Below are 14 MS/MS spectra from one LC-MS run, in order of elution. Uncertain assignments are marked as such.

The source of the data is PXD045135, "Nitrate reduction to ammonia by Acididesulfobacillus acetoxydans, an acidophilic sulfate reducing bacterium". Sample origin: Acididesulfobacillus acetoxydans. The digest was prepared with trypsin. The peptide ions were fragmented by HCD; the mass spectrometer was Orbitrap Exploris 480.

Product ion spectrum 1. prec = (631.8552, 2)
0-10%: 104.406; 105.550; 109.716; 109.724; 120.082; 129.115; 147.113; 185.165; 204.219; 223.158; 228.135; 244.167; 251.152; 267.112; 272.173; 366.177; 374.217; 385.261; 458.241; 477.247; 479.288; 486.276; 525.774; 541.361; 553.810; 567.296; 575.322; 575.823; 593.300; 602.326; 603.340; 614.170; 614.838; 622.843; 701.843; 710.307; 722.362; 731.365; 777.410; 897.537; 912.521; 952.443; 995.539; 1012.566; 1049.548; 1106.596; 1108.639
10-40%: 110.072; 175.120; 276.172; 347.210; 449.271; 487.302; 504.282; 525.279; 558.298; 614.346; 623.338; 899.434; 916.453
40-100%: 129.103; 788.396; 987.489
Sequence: HLDQVERPLR 99%
Chemical formula: C54H91N19O16
Calculated monoisotopic mass: 1261.6891 Da
Residues whose order the peaks leave open: H1-L2, Q4-V5, P8-L9
Explained peaks: 110.072 -> immonium H, 129.115 -> immonium R, 175.120 -> y1, 223.158 -> a2, 251.152 -> b2, 366.177 -> b3, 385.261 -> y3, 449.271 -> y7^2, 541.361 -> y4, 593.300 -> b5, 622.843 -> precursor-18^2, 623.338 -> precursor-17^2, 722.362 -> b6, 897.537 -> y7, 995.539 -> y8-17, 1012.566 -> y8, 1108.639 -> y9-17

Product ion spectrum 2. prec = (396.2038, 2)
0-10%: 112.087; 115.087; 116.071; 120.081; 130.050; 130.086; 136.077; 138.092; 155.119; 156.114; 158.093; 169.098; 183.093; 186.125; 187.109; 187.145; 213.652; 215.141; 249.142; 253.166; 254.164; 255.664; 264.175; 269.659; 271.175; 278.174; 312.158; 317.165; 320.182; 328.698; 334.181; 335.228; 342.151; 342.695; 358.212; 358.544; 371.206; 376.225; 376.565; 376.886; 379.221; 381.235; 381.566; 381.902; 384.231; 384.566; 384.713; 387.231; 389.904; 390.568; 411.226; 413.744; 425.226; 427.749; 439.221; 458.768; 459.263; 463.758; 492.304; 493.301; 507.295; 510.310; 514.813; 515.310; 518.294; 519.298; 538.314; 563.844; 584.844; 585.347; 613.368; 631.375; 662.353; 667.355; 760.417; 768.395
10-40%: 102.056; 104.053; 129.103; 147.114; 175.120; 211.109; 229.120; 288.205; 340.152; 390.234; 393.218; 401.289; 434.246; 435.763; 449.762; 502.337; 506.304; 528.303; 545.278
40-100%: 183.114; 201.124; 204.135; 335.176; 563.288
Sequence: EVEVMGK 99%
Chemical formula: C33H58N8O12S
Calculated monoisotopic mass: 790.3895 Da
Residues whose order the peaks leave open: none
Explained peaks: 102.056 -> a1, 104.053 -> immonium M, 129.103 -> y1-18, 130.086 -> y1-17, 147.114 -> y1, 186.125 -> y2-18, 187.109 -> y2-17, 201.124 -> a2, 204.135 -> y2, 211.109 -> b2-18, 229.120 -> b2, 317.165 -> y3-18, 335.176 -> y3, 340.152 -> b3-18, 434.246 -> y4, 439.221 -> b4-18, 545.278 -> y5-18, 563.288 -> y5, 662.353 -> y6

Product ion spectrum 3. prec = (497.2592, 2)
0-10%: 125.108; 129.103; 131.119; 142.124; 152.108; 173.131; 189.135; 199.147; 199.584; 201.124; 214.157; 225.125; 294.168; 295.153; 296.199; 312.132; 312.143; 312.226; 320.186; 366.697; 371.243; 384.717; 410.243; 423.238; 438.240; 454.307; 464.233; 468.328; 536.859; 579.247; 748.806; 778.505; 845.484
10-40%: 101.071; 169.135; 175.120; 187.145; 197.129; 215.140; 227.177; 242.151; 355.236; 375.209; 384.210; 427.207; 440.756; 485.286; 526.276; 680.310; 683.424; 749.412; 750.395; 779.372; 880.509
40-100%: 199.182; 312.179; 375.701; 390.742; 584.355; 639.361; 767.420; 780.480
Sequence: LTVTDMGTR 90%
Chemical formula: C40H72N12O15S
Calculated monoisotopic mass: 992.4961 Da
Residues whose order the peaks leave open: L1-T2, M6-T8
Explained peaks: 175.120 -> y1, 187.145 -> a2, 197.129 -> b2-18, 215.140 -> b2, 296.199 -> b3-18, 464.233 -> y4, 579.247 -> y5, 680.310 -> y6, 779.372 -> y7
Probable co-eluting peptide: ITPVVNPVR [z=2] - 371.243 -> y3, 485.286 -> y4, 584.355 -> y5, 683.424 -> y6, 780.480 -> y7

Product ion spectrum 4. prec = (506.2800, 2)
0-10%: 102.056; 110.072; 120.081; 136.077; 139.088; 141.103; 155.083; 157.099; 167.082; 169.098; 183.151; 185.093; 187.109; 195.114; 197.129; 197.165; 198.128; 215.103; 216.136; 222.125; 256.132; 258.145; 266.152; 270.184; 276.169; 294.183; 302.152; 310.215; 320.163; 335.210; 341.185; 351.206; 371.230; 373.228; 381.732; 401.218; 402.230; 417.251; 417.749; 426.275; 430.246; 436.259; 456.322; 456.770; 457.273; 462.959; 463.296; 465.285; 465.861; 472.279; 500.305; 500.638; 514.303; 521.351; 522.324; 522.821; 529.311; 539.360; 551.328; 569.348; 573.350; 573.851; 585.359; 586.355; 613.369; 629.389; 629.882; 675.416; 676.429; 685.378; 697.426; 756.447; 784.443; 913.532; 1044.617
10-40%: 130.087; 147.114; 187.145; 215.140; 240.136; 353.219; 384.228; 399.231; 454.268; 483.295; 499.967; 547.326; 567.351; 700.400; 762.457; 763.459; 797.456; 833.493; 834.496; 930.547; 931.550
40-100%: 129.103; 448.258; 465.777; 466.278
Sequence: DVPSVLPER 90%
Chemical formula: C44H74N12O15
Calculated monoisotopic mass: 1010.5397 Da
Residues whose order the peaks leave open: D1-V2, P7-R9
Explained peaks: 102.056 -> immonium E, 187.109 -> a2, 215.103 -> b2, 399.231 -> y7^2, 401.218 -> y3, 514.303 -> y4, 613.369 -> y5, 700.400 -> y6, 797.456 -> y7
Probable co-eluting peptide: EKITIPASKVPGFK [z=3] - 147.114 -> y1, 258.145 -> b2, 294.183 -> y2, 351.206 -> y3, 371.230 -> b3, 448.258 -> y4, 472.279 -> b4, 547.326 -> y5, 585.359 -> b5, 675.416 -> y6, 762.457 -> y7, 833.493 -> y8, 930.547 -> y9

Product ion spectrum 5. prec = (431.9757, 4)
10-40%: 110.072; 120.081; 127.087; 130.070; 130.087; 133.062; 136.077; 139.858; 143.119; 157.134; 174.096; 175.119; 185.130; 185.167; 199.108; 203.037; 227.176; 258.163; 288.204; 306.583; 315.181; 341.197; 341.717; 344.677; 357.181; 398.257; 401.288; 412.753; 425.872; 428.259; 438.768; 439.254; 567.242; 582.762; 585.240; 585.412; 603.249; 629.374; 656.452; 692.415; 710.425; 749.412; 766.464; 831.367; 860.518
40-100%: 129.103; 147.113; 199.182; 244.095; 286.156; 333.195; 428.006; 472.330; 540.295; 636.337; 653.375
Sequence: GYHSTGLDQILAQGHK 90%
Chemical formula: C75H117N23O24
Calculated monoisotopic mass: 1723.8642 Da
Residues whose order the peaks leave open: G1-G6, L7-D8, A12-Q13, G14-H15
Explained peaks: 110.072 -> immonium H, 129.103 -> y1-18, 130.087 -> y1-17, 136.077 -> immonium Y, 147.113 -> y1, 341.197 -> y3, 357.181 -> int. LDQ, 439.254 -> y8-17^2, 540.295 -> y5, 585.240 -> b6-18, 603.249 -> b6, 636.337 -> y6-17, 653.375 -> y6, 766.464 -> y7, 831.367 -> b8
Probable co-eluting peptide: GKKVPEALAILR [z=3] - 175.119 -> y1, 288.204 -> y2, 401.288 -> y3, 472.330 -> y4, 585.412 -> y5, 656.452 -> y6, 710.425 -> b7

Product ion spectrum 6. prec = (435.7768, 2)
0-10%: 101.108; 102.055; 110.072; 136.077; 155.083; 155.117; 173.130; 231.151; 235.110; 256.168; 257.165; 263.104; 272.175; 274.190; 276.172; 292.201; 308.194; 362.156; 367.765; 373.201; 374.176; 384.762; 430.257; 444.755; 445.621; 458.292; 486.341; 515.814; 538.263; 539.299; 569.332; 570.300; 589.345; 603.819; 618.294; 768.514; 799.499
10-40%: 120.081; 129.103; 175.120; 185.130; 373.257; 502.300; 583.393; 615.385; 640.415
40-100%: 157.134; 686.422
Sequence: ALALEVVR 99%
Chemical formula: C39H71N11O11
Calculated monoisotopic mass: 869.5335 Da
Residues whose order the peaks leave open: A1-L2
Explained peaks: 102.055 -> immonium E, 157.134 -> a2, 175.120 -> y1, 185.130 -> b2, 256.168 -> b3, 257.165 -> y2-17, 274.190 -> y2, 308.194 -> y5^2, 373.257 -> y3, 502.300 -> y4, 615.385 -> y5, 686.422 -> y6
Probable co-eluting peptide: KFDFKGPIVVR [z=3] - 276.172 -> b2, 486.341 -> y4, 583.393 -> y5, 640.415 -> y6, 768.514 -> y7

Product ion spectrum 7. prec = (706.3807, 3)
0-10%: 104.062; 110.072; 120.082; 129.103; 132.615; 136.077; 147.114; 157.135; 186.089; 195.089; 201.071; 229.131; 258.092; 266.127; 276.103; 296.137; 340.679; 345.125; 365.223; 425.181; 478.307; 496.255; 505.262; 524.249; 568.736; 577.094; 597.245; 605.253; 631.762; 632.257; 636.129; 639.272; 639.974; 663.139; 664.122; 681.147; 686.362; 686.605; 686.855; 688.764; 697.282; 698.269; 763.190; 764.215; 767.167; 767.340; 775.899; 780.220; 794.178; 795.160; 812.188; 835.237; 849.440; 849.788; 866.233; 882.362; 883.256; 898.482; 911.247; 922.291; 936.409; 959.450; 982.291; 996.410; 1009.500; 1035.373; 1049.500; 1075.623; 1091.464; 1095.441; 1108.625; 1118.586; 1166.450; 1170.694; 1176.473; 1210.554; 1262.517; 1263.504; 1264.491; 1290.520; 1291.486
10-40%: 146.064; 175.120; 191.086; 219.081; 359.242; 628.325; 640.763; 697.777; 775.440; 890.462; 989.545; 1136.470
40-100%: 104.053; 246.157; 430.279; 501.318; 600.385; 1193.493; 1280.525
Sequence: RSEHGIITDPIFLHPEQK 60%
Explained peaks: 110.072 -> immonium H, 120.082 -> immonium F, 129.103 -> y1-18, 147.114 -> y1, 340.679 -> b6^2, 496.255 -> b9-18^2, 505.262 -> b9^2, 898.482 -> y7, 1009.500 -> b9, 1108.625 -> y9
Probable co-eluting peptide: TGHEVDPAEIFAK [z=2] - 296.137 -> b3, 365.223 -> y3, 425.181 -> b4, 478.307 -> y4, 524.249 -> b5, 775.440 -> y7, 890.462 -> y8, 936.409 -> b9, 1049.500 -> b10, 1118.586 -> y10

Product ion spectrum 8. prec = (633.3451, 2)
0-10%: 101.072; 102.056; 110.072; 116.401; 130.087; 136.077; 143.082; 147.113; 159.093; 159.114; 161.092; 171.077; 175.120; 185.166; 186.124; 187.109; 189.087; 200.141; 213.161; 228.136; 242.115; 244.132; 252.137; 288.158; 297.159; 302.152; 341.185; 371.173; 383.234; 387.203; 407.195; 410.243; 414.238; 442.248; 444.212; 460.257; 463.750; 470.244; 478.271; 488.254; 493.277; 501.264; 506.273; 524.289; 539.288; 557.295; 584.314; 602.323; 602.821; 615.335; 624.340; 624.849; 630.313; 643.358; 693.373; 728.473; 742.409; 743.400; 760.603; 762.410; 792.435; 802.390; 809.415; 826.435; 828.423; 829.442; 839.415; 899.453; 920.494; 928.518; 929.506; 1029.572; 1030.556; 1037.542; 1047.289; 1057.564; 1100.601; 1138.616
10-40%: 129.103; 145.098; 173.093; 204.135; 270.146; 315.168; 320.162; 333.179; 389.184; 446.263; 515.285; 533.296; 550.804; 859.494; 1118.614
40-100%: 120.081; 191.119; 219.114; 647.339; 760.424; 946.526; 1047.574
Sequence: FATSVLNSIEGK 99%
Chemical formula: C56H92N14O19
Calculated monoisotopic mass: 1264.6663 Da
Residues whose order the peaks leave open: none
Explained peaks: 102.056 -> immonium E, 120.081 -> immonium F, 129.103 -> y1-18, 130.087 -> y1-17, 147.113 -> y1, 161.092 -> int. TS-28, 171.077 -> int. TS-18, 185.166 -> int. VL-28, 186.124 -> y2-18, 187.109 -> y2-17, 189.087 -> int. TS, 191.119 -> a2, 200.141 -> int. LN-28, 204.135 -> y2, 213.161 -> int. VL, 219.114 -> b2, 228.136 -> int. LN, 270.146 -> int. TSV-18, 288.158 -> int. TSV, 302.152 -> b3-18, 315.168 -> y3-18, 320.162 -> b3, 333.179 -> y3, 389.184 -> b4-18, 407.195 -> b4, 414.238 -> int. SVLN, 444.212 -> int. NSIE, 446.263 -> y4, 488.254 -> b5-18, 515.285 -> y5-18, 524.289 -> y10^2, 533.296 -> y5, 550.804 -> y11-18^2, 624.340 -> precursor-18^2, 630.313 -> y6-17, 647.339 -> y6, 742.409 -> y7-18, 743.400 -> y7-17, 760.424 -> y7, 859.494 -> y8, 928.518 -> y9-18, 929.506 -> y9-17, 946.526 -> y9, 1029.572 -> y10-18, 1030.556 -> y10-17, 1047.574 -> y10, 1100.601 -> y11-18, 1118.614 -> y11
Probable co-eluting peptide: TAATDGYNAIQVGFGEKR [z=3] - 173.093 -> b2, 175.120 -> y1, 244.132 -> b3, 693.373 -> y6, 792.435 -> y7, 920.494 -> y8

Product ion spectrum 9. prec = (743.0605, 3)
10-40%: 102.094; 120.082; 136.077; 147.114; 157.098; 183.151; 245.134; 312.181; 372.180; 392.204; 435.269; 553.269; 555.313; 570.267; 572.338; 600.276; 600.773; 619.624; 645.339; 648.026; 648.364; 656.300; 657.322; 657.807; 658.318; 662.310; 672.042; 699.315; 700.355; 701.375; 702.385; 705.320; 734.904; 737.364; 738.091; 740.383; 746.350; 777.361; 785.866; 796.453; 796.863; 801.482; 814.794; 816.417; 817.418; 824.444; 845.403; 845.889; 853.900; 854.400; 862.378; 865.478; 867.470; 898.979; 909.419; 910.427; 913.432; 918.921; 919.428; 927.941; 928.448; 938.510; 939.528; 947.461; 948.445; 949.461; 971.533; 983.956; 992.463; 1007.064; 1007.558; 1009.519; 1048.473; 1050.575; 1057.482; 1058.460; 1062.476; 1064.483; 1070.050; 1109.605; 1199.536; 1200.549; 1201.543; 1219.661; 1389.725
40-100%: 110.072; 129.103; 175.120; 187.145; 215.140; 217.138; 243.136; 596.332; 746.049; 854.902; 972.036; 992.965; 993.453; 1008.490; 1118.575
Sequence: VFREFDDVPLAAASIGQVHR 90%
Chemical formula: C100H155N29O29
Calculated monoisotopic mass: 2226.1546 Da
Residues whose order the peaks leave open: V1-D7, L10-A11, S14-I15, G16-V18
Explained peaks: 110.072 -> immonium H, 120.082 -> immonium F, 175.120 -> y1, 312.181 -> y2, 553.269 -> b9^2, 596.332 -> y5, 645.339 -> b11^2, 777.361 -> b6-17, 796.453 -> y7, 816.417 -> b15^2, 867.470 -> y8, 909.419 -> b7, 910.427 -> b7 M+1, 938.510 -> y9, 1008.490 -> b8
Probable co-eluting peptide: IEEFHQEIHDMDEHLFR [z=3] - 243.136 -> b2, 372.180 -> b3, 572.338 -> y4, 701.375 -> y5, 1062.476 -> y8, 1199.536 -> y9

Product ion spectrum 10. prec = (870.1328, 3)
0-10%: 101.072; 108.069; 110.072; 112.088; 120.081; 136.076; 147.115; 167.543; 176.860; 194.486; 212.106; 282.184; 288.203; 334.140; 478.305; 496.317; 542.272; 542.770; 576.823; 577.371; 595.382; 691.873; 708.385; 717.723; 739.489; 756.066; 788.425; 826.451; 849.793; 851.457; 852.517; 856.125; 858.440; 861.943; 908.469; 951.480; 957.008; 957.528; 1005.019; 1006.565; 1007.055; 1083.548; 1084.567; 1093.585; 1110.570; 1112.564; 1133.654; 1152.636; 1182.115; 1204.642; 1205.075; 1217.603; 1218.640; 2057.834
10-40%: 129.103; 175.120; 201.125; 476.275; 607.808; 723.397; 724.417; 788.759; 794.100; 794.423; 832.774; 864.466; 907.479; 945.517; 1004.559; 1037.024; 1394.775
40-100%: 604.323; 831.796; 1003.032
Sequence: DIPDRVVPIFIENPQRDGPFGAR 90%
Chemical formula: C117H182N34O34
Calculated monoisotopic mass: 2607.3558 Da
Residues whose order the peaks leave open: D1-V6, P8-F10, I11-E12, N13-R16, G18-G21
Explained peaks: 101.072 -> immonium Q, 112.088 -> immonium R-17, 120.081 -> immonium F, 175.120 -> y1, 201.125 -> a2, 542.272 -> y10-17^2, 542.770 -> y10-17^2 M+1, 576.823 -> b10^2, 604.323 -> y6, 607.808 -> y11^2, 907.479 -> y16^2, 945.517 -> b16^2, 957.008 -> y17^2, 1003.032 -> b17^2, 1083.548 -> y10-17, 1152.636 -> b10, 1182.115 -> b21^2, 1394.775 -> b12

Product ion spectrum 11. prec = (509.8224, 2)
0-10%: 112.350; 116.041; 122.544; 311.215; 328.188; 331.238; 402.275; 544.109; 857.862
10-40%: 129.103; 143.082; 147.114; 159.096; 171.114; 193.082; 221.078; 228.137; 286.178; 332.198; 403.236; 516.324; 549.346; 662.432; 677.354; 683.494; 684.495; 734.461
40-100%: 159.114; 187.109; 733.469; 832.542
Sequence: SVVALFALAK 99%
Chemical formula: C49H83N11O12
Calculated monoisotopic mass: 1017.6223 Da
Residues whose order the peaks leave open: S1-V2, L8-A9
Explained peaks: 129.103 -> y1-18, 147.114 -> y1, 159.114 -> a2, 171.114 -> int. VA, 187.109 -> b2, 286.178 -> b3, 331.238 -> y3, 332.198 -> int. ALF, 402.275 -> y4, 403.236 -> int. ALFA, 549.346 -> y5, 662.432 -> y6, 733.469 -> y7, 832.542 -> y8

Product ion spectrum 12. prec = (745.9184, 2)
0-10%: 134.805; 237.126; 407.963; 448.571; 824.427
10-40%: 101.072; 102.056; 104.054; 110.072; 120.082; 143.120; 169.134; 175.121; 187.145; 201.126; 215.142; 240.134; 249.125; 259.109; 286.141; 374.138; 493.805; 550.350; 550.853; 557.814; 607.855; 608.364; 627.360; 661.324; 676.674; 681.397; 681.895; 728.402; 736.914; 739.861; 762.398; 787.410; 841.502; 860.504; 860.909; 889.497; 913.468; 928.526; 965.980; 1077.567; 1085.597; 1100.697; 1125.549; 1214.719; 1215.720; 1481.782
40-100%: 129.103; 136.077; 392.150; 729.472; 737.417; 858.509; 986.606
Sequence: EFDLKESLQLLR 99%
Chemical formula: C67H111N17O21
Calculated monoisotopic mass: 1489.8140 Da
Residues whose order the peaks leave open: S7-L11
Explained peaks: 101.072 -> immonium Q, 102.056 -> a1, 120.082 -> immonium F, 175.121 -> y1, 201.126 -> int. SL, 249.125 -> a2, 259.109 -> b2-18, 374.138 -> b3-18, 392.150 -> b3, 493.805 -> y8^2, 550.350 -> y9^2, 550.853 -> y9^2 M+1, 607.855 -> y10^2, 681.397 -> y11^2, 681.895 -> y11^2 M+1, 729.472 -> y6, 736.914 -> precursor-18^2, 737.417 -> precursor-17^2, 858.509 -> y7, 986.606 -> y8, 1214.719 -> y10, 1215.720 -> y10 M+1

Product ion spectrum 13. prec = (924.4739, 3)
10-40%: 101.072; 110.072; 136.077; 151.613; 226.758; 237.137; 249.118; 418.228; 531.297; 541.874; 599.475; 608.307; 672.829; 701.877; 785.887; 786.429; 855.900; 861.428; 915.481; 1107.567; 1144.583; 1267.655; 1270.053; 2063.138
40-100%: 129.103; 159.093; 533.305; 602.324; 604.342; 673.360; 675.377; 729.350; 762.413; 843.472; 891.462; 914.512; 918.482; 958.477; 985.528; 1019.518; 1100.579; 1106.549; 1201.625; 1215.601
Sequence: EGRPQGGIYWAQNLTDAAGLAAGLGER 90%
Chemical formula: C120H187N37O39
Calculated monoisotopic mass: 2770.3787 Da
Residues whose order the peaks leave open: E1-Y9, W10-A11, Q12-N13, G19-L20, G23-R27
Explained peaks: 101.072 -> immonium Q, 136.077 -> immonium Y, 159.093 -> immonium W, 531.297 -> y5, 602.324 -> y6, 608.307 -> b11^2, 673.360 -> y7, 729.350 -> b13^2, 785.887 -> b14^2, 843.472 -> y9, 914.512 -> y10, 918.482 -> precursor-18^3, 958.477 -> b9, 985.528 -> y11, 1100.579 -> y12, 1201.625 -> y13, 1215.601 -> b11

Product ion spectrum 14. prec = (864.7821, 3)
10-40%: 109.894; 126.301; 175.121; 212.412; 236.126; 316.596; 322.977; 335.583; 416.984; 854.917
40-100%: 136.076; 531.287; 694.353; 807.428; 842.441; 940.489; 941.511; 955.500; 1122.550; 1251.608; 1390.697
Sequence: TPLASMIGAVSSLLEGEEIYGVEAR 90%
Chemical formula: C113H186N28O39S
Calculated monoisotopic mass: 2591.3153 Da
Residues whose order the peaks leave open: T1-A9, S11-L14, G16-E18, G21-A24
Explained peaks: 136.076 -> immonium Y, 175.121 -> y1, 531.287 -> y5, 694.353 -> y6, 807.428 -> y7, 842.441 -> b9, 941.511 -> b10, 1122.550 -> y10, 1251.608 -> y11